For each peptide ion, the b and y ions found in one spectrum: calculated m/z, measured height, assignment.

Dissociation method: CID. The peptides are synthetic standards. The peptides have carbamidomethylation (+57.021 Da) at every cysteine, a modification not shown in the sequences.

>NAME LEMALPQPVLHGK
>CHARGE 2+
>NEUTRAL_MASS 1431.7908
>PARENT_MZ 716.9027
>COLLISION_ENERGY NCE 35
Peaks
875.51 = 1000 [y8]
558.30 = 169 [b5]
595.84 = 132 [y11^2]
445.21 = 105 [b4]
988.59 = 98 [y9]
650.40 = 97 [y6]
530.32 = 85 [y10^2]
1092.61 = 43 [b10]
438.26 = 42 [y8^2]
374.17 = 40 [b3]
1059.63 = 39 [y10]
1286.69 = 35 [b12]
243.13 = 31 [b2]
783.41 = 31 [b7]
1229.67 = 30 [b11]
454.28 = 29 [y4]
1190.67 = 29 [y11]
979.53 = 24 [b9]
341.19 = 22 [y3]
660.36 = 21 [y12^2]
494.80 = 21 [y9^2]
778.46 = 15 [y7]
615.34 = 10 [b11^2]
880.46 = 8 [b8]
643.85 = 8 [b12^2]
204.13 = 6 [y2]
553.35 = 5 [y5]

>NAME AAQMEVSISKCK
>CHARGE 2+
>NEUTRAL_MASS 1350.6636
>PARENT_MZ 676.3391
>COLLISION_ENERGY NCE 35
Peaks
722.39 = 1000 [y6]
821.45 = 797 [y7]
950.50 = 689 [y8]
522.27 = 591 [y4]
1081.54 = 562 [y9]
605.30 = 485 [y10^2]
630.29 = 354 [b6]
307.14 = 344 [y2]
635.35 = 289 [y5]
640.82 = 255 [y11^2]
531.22 = 251 [b5]
271.14 = 234 [b3]
541.27 = 146 [y9^2]
1205.57 = 139 [b11]
435.24 = 136 [y3]
523.27 = 133 [b10^2]
402.18 = 99 [b4]
717.32 = 68 [b7]
1045.53 = 55 [b10]
917.44 = 51 [b9]
475.75 = 35 [y8^2]
411.23 = 35 [y7^2]
1209.60 = 34 [y10]
830.41 = 33 [b8]
603.29 = 21 [b11^2]
361.70 = 3 [y6^2]

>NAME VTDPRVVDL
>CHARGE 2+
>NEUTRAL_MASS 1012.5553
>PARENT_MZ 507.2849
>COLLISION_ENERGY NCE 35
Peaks
441.74 = 1000 [b8^2]
813.45 = 750 [y7]
698.42 = 574 [y6]
767.44 = 418 [b7]
201.12 = 278 [b2]
247.13 = 222 [y2]
316.15 = 181 [b3]
882.47 = 165 [b8]
384.22 = 135 [b7^2]
668.37 = 99 [b6]
914.49 = 92 [y8]
457.75 = 62 [y8^2]
601.37 = 62 [y5]
407.23 = 57 [y7^2]
445.27 = 36 [y4]
334.69 = 34 [b6^2]
346.20 = 20 [y3]
301.19 = 15 [y5^2]
569.30 = 15 [b5]
285.16 = 5 [b5^2]

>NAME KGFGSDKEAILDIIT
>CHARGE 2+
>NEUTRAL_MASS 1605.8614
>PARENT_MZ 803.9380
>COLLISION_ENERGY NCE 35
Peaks
744.41 = 1000 [b14^2]
687.87 = 703 [b13^2]
631.32 = 418 [b12^2]
573.81 = 213 [b11^2]
574.34 = 213 [y5]
1033.53 = 154 [b10]
1146.62 = 124 [b11]
1261.64 = 72 [b12]
920.45 = 63 [b9]
592.27 = 47 [b6]
517.27 = 46 [b10^2]
849.41 = 43 [b8]
1015.60 = 31 [y9]
1374.73 = 30 [b13]
609.33 = 25 [y11^2]
720.37 = 23 [b7]
565.82 = 21 [y10^2]
1478.77 = 12 [y14]
1130.63 = 11 [y10]
477.25 = 8 [b5]
508.31 = 7 [y9^2]
461.26 = 6 [y4]
390.21 = 6 [b4]
758.47 = 5 [y7]
333.19 = 4 [b3]
1274.68 = 4 [y12]
1421.75 = 3 [y13]
887.51 = 3 [y8]
711.38 = 3 [y13^2]
233.15 = 3 [y2]
460.73 = 2 [b9^2]
346.23 = 2 [y3]
425.21 = 2 [b8^2]
1217.66 = 1 [y11]
1487.81 = 1 [b14]

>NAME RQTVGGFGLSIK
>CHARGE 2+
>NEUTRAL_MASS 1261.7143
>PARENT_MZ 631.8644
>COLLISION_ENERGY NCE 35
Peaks
1003.53 = 1000 [b10]
1116.62 = 1000 [b11]
916.50 = 918 [b9]
803.42 = 645 [b8]
746.39 = 464 [b7]
347.23 = 375 [y3]
599.33 = 294 [b6]
485.28 = 269 [b4]
517.33 = 269 [y5]
260.20 = 260 [y2]
778.45 = 240 [y8]
502.27 = 210 [b10^2]
1106.62 = 167 [y11]
460.31 = 149 [y4]
458.75 = 118 [b9^2]
978.56 = 108 [y10]
542.30 = 74 [b5]
877.51 = 73 [y9]
285.17 = 71 [b2]
721.42 = 68 [y7]
386.21 = 61 [b3]
664.40 = 53 [y6]
402.21 = 46 [b8^2]
489.78 = 42 [y10^2]
373.70 = 28 [b7^2]
439.26 = 9 [y9^2]
361.22 = 6 [y7^2]
300.17 = 4 [b6^2]